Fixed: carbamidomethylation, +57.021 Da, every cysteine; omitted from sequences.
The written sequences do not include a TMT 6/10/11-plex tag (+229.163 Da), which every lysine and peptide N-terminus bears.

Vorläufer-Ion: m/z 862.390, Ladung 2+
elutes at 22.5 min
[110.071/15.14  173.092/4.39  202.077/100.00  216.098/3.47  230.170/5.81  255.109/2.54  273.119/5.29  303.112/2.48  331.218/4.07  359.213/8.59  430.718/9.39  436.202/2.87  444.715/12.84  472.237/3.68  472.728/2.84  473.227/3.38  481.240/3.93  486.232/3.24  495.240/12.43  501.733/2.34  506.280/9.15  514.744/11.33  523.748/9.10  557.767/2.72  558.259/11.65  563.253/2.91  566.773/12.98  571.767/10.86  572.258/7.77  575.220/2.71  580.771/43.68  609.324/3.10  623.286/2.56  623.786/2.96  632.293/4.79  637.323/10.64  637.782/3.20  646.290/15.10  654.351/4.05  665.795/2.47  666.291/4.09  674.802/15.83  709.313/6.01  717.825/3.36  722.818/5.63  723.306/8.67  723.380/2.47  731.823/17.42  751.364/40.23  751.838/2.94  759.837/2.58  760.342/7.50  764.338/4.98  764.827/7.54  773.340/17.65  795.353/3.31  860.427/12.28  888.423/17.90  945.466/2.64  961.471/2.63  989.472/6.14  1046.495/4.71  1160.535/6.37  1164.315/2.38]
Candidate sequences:
1) EFMNHTGNMGNTAA 99%
PTMs: only the fixed ones; Chemical formula: C68[13C]4H111N20[15N]O24S2; Intensity explained: 57%; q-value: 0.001; Protein match: Copper-binding protein MbnP-like domain-containing protein (EU348_12590, A0A411DNM6); Protein positions: 184-197; Order not shown by the fragments: T12-A14
Interpreted peaks:
110.071  Imm-H
173.092  int(TA)
216.098  int(NT)
230.170  intact tag
255.109  int(TGN-H2O)
273.119  int(TGN)
303.112  int(GNM)
331.218  a1+
359.213  b1+
506.280  b2+
514.744  b7-H2O++
523.748  b7++
571.767  b8-H2O++
572.258  b8-NH3++
580.771  b8++
609.324  a3+
637.323  b3+
637.782  b9-NH3++
646.290  b9++
665.795  b10-H2O++
666.291  b10-NH3++
674.802  b10++
722.818  b11-H2O++
723.306  b11-NH3++
731.823  b11++
751.364  b4+
773.340  b12-H2O++
860.427  a5+
888.423  b5+
961.471  a6+
989.472  b6+
1046.495  b7+
1160.535  b8+

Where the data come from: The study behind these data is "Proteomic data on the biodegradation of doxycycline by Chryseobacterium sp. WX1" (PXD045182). The sample under study is from Chryseobacterium sp. P567. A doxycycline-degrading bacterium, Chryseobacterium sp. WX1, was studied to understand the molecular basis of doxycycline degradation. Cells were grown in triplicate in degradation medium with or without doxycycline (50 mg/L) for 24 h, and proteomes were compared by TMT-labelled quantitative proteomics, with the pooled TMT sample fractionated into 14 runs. Sample details: strain: WX1; material: cells; time: 24 h; medium: doxycycline degradation medium. The protein sample was treated with trypsin for digestion. Fragment spectra were generated by HCD and measured on Orbitrap Exploris 480.